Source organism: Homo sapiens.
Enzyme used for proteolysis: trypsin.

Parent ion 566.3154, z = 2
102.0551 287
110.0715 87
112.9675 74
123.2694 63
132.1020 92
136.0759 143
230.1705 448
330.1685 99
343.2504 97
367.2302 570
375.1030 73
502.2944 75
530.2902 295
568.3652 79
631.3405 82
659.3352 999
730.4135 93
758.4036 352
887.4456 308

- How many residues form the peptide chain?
  7 residues in total.

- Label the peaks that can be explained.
  102.0551 = Imm-E, 110.0715 = Imm-H, 132.1020 = y1, 136.0759 = Imm-Y, 230.1705 = tag ion, 367.2302 = b1, 502.2944 = a2, 530.2902 = b2, 631.3405 = a3, 659.3352 = b3, 730.4135 = a4, 758.4036 = b4, 887.4456 = b5

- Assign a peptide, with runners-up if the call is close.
  [TMT6plex]-HYEVEIL, probability 0.99

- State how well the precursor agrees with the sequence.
  With a calculated m/z of 566.3160, the error comes to -1.1 ppm.

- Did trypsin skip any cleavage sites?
  None present.